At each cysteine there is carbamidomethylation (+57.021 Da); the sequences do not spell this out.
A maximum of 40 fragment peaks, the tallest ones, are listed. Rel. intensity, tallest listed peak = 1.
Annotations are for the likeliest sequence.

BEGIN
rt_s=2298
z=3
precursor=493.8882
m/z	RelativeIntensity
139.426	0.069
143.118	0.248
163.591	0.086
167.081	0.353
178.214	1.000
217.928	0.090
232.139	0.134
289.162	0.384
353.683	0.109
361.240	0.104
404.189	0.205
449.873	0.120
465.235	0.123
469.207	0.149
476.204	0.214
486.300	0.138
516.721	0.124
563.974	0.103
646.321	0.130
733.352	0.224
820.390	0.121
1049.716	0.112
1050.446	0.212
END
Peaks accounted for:
* 289.16 = y_2
* 404.19 = y_3
* 646.32 = y_4
* 733.35 = y_5
* 820.39 = y_6
* 1050.45 = y_8
* 516.72 = y_8-H2O 2+
Candidate: QMGIDDSSK[+114.0429]DNR
Chance of being right: 99%
Modified residues: a diglycine remnant of ubiquitin on K9
Share of listed intensity explained: 31%
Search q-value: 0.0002
From protein: Adenylate cyclase type 6 (ADCY6, O43306)
Species: Homo sapiens

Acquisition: The sample under study is from Homo sapiens. Conditions of this sample: strain: HEK293T; material: cells; extract: K-ε-GG ubiquitin remnant peptide enrichment. Cleaved with trypsin. Instrument: Orbitrap Fusion Lumos (fragmentation by HCD).